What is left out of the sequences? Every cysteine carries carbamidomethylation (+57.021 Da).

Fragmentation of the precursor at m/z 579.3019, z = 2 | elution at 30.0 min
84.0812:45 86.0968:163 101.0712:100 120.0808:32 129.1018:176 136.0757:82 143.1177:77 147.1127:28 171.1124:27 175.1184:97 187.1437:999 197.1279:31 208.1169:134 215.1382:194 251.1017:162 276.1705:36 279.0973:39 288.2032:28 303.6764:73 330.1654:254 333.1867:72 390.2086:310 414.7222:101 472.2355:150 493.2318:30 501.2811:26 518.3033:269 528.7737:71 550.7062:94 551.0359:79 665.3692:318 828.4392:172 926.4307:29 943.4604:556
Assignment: TIDYFKGTGR
Confidence: 99%
PTMs: none
Calculated monoisotopic mass: 1156.5877 Da
Precursor error: +1.4 ppm
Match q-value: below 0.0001
Observed mass: 1156.589 Da
Assigned peaks: 84.0812 = immonium K-NH3, 86.0968 = immonium L/I, 120.0808 = immonium F, 136.0757 = immonium Y, 175.1184 = y1, 187.1437 = a2, 197.1279 = b2-H2O, 215.1382 = b2, 251.1017 = internal-DY-CO, 276.1705 = internal-FK, 279.0973 = internal-DY, 330.1654 = b3, 333.1867 = y3, 390.2086 = y4, 414.7222 = y7++, 472.2355 = y8++, 493.2318 = b4, 501.2811 = y5-NH3, 518.3033 = y5, 528.7737 = y9++, 665.3692 = y6, 828.4392 = y7, 926.4307 = y8-NH3, 943.4604 = y8

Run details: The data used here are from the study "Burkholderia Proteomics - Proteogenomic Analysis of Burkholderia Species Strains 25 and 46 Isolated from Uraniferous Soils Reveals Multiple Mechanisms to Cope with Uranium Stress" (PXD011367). Species: Burkholderia sp. H5.7(2011). Recorded for this sample: strain: SRS-46; genome: SAMN08567954; material: cells; treatment: uranyl nitrate; dose: 1000 µM uranium; time: 1 day; medium: 4 M medium with 0.04% yeast extract. Proteins were digested with trypsin. Which instrument? Q Exactive.